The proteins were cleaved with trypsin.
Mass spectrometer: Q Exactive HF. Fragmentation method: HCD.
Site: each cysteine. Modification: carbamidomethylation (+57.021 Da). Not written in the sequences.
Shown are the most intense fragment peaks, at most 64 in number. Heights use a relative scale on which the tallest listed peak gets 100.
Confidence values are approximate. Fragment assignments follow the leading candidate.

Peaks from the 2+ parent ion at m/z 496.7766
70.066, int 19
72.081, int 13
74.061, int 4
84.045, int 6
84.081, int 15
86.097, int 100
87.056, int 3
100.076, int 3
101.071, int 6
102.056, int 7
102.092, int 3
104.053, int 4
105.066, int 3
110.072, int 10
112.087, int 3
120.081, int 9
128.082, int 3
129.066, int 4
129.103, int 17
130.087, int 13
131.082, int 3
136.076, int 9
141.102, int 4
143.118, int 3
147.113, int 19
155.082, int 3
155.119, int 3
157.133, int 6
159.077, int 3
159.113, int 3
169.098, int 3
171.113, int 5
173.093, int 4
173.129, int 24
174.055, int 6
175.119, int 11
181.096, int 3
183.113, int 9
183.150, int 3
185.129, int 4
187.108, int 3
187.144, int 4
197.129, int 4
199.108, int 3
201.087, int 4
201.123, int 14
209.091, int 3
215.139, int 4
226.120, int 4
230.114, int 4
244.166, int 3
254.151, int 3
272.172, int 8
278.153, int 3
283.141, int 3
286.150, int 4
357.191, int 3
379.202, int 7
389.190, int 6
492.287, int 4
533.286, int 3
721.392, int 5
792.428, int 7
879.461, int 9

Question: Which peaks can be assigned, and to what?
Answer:
y1 +K	147.113
y2 +M	278.153
y3 +T	379.202
y4 +L	492.287
y6 +TQ	721.392
y7 +A	792.428
y8 +S	879.461
b2 +LS	201.123
y1-H2O	129.103
y1-NH3	130.087
b2-H2O	183.113
b3-H2O	254.151
a2	173.129
a3	244.166
SA-CO internal	131.082
AT-H2O internal	155.082
SA internal	159.077
AT internal	173.093
LT-CO internal	187.144
LT-H2O internal	197.129
LT internal	215.139
TQ internal	230.114
imm(T)	74.061
imm(Q-NH3)	84.045
imm(K-NH3)	84.081
imm(L/I)	86.097
imm(Q)	101.071
imm(M)	104.053

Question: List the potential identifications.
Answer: LSATQLTMK (0.99)

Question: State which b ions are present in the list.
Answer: b2.